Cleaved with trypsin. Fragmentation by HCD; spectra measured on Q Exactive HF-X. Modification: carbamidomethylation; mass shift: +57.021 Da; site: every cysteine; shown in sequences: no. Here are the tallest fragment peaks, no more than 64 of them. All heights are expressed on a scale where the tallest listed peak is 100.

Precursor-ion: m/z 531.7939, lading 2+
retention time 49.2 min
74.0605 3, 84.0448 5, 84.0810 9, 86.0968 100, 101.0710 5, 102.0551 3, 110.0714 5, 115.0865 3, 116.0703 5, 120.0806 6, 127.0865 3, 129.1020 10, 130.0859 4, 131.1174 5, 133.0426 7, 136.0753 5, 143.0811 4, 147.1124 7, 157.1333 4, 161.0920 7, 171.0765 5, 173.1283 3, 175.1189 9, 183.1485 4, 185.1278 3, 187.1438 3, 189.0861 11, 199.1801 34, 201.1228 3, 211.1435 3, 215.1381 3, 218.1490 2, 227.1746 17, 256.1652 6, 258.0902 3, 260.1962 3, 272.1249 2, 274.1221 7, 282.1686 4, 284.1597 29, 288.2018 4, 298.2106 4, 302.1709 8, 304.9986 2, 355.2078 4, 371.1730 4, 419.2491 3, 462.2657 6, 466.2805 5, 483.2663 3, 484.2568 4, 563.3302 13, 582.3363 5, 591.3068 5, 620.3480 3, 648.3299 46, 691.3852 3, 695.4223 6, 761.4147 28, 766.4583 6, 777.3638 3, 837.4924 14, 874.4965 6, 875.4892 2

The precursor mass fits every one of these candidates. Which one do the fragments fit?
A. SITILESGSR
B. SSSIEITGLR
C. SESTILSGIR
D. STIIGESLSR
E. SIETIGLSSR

The answer is D. Count the b and y ions that match: 5 for A, 2 for B, 2 for C, 8 for D and 3 for E.

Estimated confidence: confident, 99%
Annotated peaks: L/I immonium at 86.0968; y(6)+ at 648.3299; int(II-CO) at 199.1801; b(3)-H2O+ at 284.1597; y(7)+ at 761.4147; int(II) at 227.1746; b(2)+ at 189.0861; y(1)+ at 175.1189; b(3)+ at 302.1709; a(2)+ at 161.0920; y(8)+ at 874.4965; y(4)+ at 462.2657; y(5)+ at 591.3068; E-H2O immonium at 84.0448; b(2)-H2O+ at 171.0765; int(SL) at 201.1228; int(TI-CO) at 187.1438; int(TI) at 215.1381; E immonium at 102.0551; int(SL-CO) at 173.1283; T immonium at 74.0605